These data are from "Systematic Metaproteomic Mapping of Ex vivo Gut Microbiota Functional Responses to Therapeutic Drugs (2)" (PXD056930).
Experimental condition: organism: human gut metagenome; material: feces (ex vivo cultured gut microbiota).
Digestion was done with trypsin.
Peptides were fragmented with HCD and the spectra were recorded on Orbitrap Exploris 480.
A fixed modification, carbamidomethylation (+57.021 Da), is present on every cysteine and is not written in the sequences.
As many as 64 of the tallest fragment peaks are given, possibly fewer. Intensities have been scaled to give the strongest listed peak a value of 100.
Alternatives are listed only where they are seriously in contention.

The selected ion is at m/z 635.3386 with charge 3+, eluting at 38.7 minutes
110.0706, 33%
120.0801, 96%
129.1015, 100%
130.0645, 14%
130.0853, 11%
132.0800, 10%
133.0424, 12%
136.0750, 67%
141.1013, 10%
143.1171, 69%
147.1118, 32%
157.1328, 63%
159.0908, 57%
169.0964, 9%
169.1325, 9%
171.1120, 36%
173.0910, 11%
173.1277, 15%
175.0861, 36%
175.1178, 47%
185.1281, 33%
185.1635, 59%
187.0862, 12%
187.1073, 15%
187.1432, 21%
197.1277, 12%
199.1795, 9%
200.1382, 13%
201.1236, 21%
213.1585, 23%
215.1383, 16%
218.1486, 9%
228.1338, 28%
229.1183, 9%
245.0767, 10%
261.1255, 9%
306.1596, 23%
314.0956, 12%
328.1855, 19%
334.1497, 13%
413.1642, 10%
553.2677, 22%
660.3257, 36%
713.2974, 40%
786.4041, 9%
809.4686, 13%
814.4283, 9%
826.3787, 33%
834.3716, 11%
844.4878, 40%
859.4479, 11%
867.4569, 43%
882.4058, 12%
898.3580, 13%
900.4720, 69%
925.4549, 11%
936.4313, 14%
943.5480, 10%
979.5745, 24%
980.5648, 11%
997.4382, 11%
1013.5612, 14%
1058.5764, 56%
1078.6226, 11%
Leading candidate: AVTLRPNLNVLCYTNR, fair, 75%
Measured neutral mass: 1902.994 Da
Marked peaks: y1 175.1178, y4 553.2677, y5 713.2974, y6 826.3787, y7 925.4549, y14++ 867.4569, b2 171.1120, b9 979.5745, b10 1078.6226, a2 143.1171, immonium C(cam) 133.0424, immonium Y 136.0750